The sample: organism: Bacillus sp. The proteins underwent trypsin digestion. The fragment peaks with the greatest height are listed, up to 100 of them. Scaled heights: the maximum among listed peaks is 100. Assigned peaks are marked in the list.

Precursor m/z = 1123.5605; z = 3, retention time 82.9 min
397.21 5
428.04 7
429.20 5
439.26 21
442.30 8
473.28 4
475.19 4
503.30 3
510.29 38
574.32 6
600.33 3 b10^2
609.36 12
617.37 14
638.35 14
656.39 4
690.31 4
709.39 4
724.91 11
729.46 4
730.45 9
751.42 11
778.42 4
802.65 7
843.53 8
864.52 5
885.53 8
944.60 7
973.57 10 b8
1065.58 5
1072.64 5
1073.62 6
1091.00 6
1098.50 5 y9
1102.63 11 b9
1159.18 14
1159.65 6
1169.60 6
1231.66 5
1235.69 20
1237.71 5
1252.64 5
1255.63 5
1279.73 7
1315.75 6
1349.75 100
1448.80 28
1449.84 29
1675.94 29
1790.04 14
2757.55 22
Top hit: DIIKISFREPAM(+15.99)FQDVINHVTEYPQSM(+15.99)K - 0.60